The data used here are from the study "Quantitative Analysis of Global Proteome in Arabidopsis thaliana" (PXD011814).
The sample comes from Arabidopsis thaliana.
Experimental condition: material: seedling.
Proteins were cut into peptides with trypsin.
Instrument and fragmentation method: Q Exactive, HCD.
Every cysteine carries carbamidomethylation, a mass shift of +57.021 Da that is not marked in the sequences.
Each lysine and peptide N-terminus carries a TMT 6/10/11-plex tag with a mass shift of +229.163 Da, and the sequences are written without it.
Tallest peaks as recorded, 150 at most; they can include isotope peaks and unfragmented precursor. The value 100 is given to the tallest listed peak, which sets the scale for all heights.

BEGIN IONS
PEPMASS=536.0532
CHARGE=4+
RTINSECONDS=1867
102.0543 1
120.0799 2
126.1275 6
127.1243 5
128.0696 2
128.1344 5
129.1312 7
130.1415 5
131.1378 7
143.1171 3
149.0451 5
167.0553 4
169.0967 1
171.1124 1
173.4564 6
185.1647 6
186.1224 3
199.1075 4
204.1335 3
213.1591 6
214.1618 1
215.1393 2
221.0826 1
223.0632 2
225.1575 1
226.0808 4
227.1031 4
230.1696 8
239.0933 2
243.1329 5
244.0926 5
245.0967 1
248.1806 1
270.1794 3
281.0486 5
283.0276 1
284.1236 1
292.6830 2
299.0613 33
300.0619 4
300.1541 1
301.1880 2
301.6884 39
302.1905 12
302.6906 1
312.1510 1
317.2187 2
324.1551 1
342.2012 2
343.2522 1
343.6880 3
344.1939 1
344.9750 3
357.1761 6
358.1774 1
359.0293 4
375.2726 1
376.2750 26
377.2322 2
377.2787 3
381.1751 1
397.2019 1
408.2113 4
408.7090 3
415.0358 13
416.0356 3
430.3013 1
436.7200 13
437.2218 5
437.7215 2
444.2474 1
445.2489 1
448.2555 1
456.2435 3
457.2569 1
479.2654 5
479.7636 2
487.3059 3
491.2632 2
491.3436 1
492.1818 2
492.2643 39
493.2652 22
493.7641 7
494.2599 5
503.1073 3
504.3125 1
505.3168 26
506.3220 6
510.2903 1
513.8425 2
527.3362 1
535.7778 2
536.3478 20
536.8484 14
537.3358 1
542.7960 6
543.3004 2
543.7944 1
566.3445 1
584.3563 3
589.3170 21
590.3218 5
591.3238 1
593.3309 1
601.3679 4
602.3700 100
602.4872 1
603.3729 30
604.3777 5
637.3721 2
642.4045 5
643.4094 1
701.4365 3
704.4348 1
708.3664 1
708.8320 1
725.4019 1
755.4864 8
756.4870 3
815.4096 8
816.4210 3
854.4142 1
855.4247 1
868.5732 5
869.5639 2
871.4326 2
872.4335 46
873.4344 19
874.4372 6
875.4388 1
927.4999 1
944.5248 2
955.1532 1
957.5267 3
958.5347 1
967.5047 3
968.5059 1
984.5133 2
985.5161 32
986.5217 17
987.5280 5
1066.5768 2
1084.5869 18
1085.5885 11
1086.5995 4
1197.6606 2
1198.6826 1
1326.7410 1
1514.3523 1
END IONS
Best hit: FDPPEGIVIENVPEK
Confidence: 99%
Close rivals: none
Chemical formula: C93[13C]8H159N19[15N]2O29
Share of listed intensity explained: 71%
Backbone bonds with an ion: 11 of 14
Observed mass: 2140.184 Da
Fragment assignments: 102.0543 Imm-E | 120.0799 Imm-F | 126.1275 tag reporter | 127.1243 tag reporter | 128.1344 tag reporter | 129.1312 tag reporter | 130.1415 tag reporter | 131.1378 tag reporter | 143.1171 int. GI-CO | 171.1124 int. GI | 185.1647 int. IV-CO | 199.1075 int. PE-CO | 213.1591 int. IV | 214.1618 int. IV M+1 | 215.1393 int. IE-CO | 226.0808 int. EN-H2O | 227.1031 int. PE | 230.1696 whole tag | 243.1329 int. IE | 244.0926 int. EN | 245.0967 int. EN M+1 | 270.1794 int. GIV | 284.1236 int. PEG | 292.6830 y3-H2O++ | 300.1541 int. EGI | 301.6884 y3++ | 302.1905 y3++ M+1 | 302.6906 y3++ M+2 | 324.1551 int. PPE | 342.2012 int. VIE | 357.1761 int. IEN | 358.1774 int. IEN M+1 | 376.2750 y1 | 377.2787 y1 M+1 | 381.1751 int. PPEG | 456.2435 int. VIEN | 487.3059 y2-H2O | 492.2643 b2 | 493.2652 b2 M+1 | 494.2599 int. PPEGI | 505.3168 y2 | 506.3220 y2 M+1 | 584.3563 y3-H2O | 589.3170 b3 | 590.3218 b3 M+1 | 591.3238 b3 M+2 | 593.3309 int. PPEGIV | 602.3700 y3 | 603.3729 y3 M+1 | 604.3777 y3 M+2 | 701.4365 y4 | 815.4096 b5 | 854.4142 b6-H2O | 855.4247 b6-H2O M+1 | 872.4335 b6 | 873.4344 b6 M+1 | 874.4372 b6 M+2 | 875.4388 b6 M+3 | 927.4999 y6-NH3 | 944.5248 y6 | 957.5267 a7 | 958.5347 a7 M+1 | 967.5047 b7-H2O | 968.5059 b7-H2O M+1 | 985.5161 b7 | 986.5217 b7 M+1 | 987.5280 b7 M+2 | 1066.5768 b8-H2O | 1084.5869 b8 | 1085.5885 b8 M+1 | 1086.5995 b8 M+2 | 1197.6606 b9